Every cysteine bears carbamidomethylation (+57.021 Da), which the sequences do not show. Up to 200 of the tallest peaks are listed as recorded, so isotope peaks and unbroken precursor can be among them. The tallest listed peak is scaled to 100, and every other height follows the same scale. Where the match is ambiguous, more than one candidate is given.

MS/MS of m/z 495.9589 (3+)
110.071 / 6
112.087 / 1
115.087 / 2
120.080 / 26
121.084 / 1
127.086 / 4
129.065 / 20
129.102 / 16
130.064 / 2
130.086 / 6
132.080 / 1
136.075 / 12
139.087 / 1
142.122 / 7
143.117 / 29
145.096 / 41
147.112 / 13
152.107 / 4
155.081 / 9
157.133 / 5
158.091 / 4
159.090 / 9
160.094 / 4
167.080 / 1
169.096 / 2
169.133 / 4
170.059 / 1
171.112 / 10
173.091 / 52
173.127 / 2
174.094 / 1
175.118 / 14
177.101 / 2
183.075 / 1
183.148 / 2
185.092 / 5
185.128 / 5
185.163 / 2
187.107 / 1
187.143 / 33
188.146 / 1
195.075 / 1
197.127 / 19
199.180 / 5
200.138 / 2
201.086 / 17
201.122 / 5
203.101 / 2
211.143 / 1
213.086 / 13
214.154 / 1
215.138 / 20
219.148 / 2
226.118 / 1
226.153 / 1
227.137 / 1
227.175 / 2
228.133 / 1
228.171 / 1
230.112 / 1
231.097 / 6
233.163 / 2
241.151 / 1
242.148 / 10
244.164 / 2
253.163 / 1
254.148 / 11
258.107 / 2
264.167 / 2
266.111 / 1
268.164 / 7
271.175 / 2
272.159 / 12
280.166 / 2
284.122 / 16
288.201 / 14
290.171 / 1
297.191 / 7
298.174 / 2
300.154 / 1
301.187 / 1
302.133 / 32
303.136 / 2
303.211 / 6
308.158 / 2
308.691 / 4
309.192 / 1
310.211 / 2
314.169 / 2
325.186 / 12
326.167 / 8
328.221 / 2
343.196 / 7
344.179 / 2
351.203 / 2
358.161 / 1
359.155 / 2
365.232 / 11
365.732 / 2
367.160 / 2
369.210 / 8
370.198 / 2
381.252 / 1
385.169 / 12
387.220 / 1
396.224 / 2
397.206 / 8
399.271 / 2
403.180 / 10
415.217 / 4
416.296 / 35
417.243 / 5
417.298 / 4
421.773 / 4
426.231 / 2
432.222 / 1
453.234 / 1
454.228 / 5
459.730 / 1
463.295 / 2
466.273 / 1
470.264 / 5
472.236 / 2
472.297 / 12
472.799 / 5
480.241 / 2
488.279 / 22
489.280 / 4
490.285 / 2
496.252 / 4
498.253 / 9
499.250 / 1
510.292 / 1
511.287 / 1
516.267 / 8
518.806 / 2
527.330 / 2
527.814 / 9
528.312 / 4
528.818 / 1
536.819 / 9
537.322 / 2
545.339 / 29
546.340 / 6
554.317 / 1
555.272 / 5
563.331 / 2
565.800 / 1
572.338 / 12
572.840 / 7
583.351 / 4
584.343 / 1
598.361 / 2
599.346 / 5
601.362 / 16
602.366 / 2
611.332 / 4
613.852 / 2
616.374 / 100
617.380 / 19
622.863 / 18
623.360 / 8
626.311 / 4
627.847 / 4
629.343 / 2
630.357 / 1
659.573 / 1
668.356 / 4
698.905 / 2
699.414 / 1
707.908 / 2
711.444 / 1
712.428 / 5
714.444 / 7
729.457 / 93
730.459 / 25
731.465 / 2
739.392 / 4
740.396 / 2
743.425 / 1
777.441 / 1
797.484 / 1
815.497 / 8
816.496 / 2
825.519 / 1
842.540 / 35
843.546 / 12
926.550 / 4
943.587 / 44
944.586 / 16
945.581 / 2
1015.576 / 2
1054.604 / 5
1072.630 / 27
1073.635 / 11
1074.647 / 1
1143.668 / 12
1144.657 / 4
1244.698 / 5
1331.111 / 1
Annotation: 147.112: y1+ | 303.211: y2+ | 416.296: y3+ | 545.339: y4+ | 616.374: y5+ | 308.691: y5++ | 729.457: y6+ | 365.232: y6++ | 842.540: y7+ | 421.773: y7++ | 943.587: y8+ | 472.297: y8++ | 1072.630: y9+ | 536.819: y9++ | 1143.668: y10+ | 572.338: y10++ | 622.863: y11++ | 707.908: y13++ | 129.065: b2+ | 242.148: b3+ | 343.196: b4+ | 129.102: y1-H2O+ | 130.086: y1-NH3+ | 399.271: y3-NH3+ | 200.138: y3-NH3++ | 527.330: y4-H2O+ | 264.167: y4-H2O++ | 598.361: y5-H2O+ | 599.346: y5-NH3+ | 711.444: y6-H2O+ | 712.428: y6-NH3+ | 825.519: y7-NH3+ | 463.295: y8-H2O++ | 527.814: y9-H2O++ | 563.331: y10-H2O++ | 613.852: y11-H2O++ | 698.905: y13-H2O++ | 325.186: b4-H2O+ | 396.224: b5-H2O+ | 626.311: b7-H2O+ | 739.392: b8-H2O+ | 214.154: a3+ | 143.117: internal-GL-CO | 145.096: internal-TA-CO | 155.081: internal-TA-H2O | 157.133: internal-LA-CO | 171.112: internal-GL | 173.091: internal-TA | 183.075: internal-AE-H2O | 185.128: internal-LA | 187.143: internal-LT-CO | 197.127: internal-LT-H2O | 199.180: internal-LL-CO | 201.086: internal-AE | 203.101: internal-ET-CO | 213.086: internal-ET-H2O | 215.138: internal-LT | 227.175: internal-LL | 231.097: internal-ET | 254.148: internal-GLT-H2O | 272.159: internal-GLT | 284.122: internal-TAE-H2O | 302.133: internal-TAE | 310.211: internal-TLL-H2O | 314.169: internal-LAE | 326.167: internal-ETL-H2O | 328.221: internal-TLL | 344.179: internal-ETL | 403.180: internal-TAET | 415.217: internal-LTAE | 112.087: R-NH3 immonium | 174.094: internal-TA isotope | 188.146: internal-LT-CO isotope | 303.136: internal-TAE isotope | 309.192: y5++ isotope | 365.732: y6++ isotope | 417.298: y3+ isotope | 472.799: y8++ isotope | 528.312: y9-H2O++ isotope | 528.818: y9-H2O++ 2nd isotope | 537.322: y9++ isotope | 546.340: y4+ isotope | 572.840: y10++ isotope | 617.380: y5+ isotope | 623.360: y11++ isotope | 730.459: y6+ isotope | 731.465: y6+ 2nd isotope | 740.396: b8-H2O+ isotope | 843.546: y7+ isotope | 944.586: y8+ isotope | 945.581: y8+ 2nd isotope | 1073.635: y9+ isotope | 1074.647: y9+ 2nd isotope
Peptide call: AGLTAETLLAELRK
Reliability: 99%
Lower-ranked matches: none
Mods: none
Error: -0.9 ppm
Matched intensity: 73%
Taxon: Phaeodactylum tricornutum
Precursor neutral mass: 1484.855 Da
Stretches of unproven order: none

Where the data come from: The sample is from Phaeodactylum tricornutum. Sample conditions: material: cells. Digested with trypsin. Mass spectrometer used: Q Exactive Plus.